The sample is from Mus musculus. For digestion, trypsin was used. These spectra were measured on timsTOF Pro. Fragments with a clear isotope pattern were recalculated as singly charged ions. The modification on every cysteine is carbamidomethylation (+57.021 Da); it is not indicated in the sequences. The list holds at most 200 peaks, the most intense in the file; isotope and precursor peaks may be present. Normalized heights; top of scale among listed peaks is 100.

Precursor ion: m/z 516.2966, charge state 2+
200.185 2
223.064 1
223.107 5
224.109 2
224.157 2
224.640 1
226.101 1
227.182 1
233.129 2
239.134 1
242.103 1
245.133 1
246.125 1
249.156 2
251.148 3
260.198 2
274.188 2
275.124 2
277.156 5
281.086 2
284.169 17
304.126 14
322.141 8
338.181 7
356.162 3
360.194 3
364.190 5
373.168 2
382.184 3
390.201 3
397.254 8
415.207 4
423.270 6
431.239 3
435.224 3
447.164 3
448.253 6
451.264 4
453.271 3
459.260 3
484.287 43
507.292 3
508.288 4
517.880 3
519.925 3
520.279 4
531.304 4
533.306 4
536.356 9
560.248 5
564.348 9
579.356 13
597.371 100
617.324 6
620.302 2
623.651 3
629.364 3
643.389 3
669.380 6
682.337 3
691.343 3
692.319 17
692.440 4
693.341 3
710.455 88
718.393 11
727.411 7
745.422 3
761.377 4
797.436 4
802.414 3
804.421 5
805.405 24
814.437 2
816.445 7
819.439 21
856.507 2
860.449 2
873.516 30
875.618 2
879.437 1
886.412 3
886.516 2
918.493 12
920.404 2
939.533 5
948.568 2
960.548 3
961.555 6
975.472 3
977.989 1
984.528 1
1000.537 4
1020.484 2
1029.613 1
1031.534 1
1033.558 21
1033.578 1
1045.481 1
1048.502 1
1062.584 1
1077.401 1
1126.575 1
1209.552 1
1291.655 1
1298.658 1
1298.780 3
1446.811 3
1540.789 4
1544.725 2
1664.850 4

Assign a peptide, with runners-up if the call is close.
ASYLLSIHK
Match probability: 99%
Runners-up: none found

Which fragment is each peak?
internal IH	251.148
internal YL	277.156
y2+	284.169
b3-H2O+	304.126
b3+	322.141
internal SIH	338.181
y3+	397.254
b4+	435.224
internal LSIH	451.264
y4+	484.287
prec-H2O++	507.292
y5-H2O+	579.356
y5+	597.371
b6-H2O+	617.324
y6-H2O+	692.440
y6+	710.455
y7+	873.516
y8+	960.548

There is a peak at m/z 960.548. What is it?
It is y8+ at m/z 960.548: the last 8 residues (SYLLSIHK), charge 1+.